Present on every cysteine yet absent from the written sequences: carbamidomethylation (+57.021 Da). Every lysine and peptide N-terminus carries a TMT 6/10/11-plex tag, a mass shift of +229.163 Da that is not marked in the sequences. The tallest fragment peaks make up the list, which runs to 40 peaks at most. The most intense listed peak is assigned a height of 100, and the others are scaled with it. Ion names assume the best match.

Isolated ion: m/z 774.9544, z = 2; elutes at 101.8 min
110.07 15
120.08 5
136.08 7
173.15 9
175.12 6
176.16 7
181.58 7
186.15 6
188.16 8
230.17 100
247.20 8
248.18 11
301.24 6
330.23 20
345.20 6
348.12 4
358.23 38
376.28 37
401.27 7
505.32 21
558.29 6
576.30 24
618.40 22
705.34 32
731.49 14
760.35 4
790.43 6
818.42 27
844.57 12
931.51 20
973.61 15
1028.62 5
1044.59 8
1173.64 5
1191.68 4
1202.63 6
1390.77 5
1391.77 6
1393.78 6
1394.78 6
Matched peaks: cleaved tag (230.17); a1 (330.23); int. W[+31.9898]E (348.12); b1 (358.23); y1 (376.28); y2 (505.32); b2-H2O (558.29); b2 (576.30); y3 (618.40); b3 (705.34); y4 (731.49); a4 (790.43); b4 (818.42); y5 (844.57); b5 (931.51); y6 (973.61); b6 (1044.59); b7 (1173.64); y7 (1191.68)
Candidates, best first:
1. QW[+31.9898]ELLLEK, 90%
Modified residues: dioxidation on W2; Elemental formula: C66[13C]8H119N13[15N]2O20; Mass error: -1.4 ppm; Explained intensity: 74%; Bonds covered: 7 of 7; Protein: Spectrin alpha chain, non-erythrocytic 1 (Sptan1, P16546); Position in protein: 130-137; Order not fixed by the main ion series: none

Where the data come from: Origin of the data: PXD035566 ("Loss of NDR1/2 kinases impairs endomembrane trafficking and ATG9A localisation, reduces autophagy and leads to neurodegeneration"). The sample was obtained from Mus musculus. Recorded for this sample: strain: C57BL/6J background; material: hippocampus; time: postnatal day 20; extract: total proteome (phospho-enrichment flow-through), high-pH reversed-phase fraction; tmt mix: 5 control and 5 Ndr1/2 double knockout hippocampi; fraction: high-pH fraction 4. Proteins were subjected to digestion with trypsin. MS2 spectra: HCD, acquired on Orbitrap Eclipse.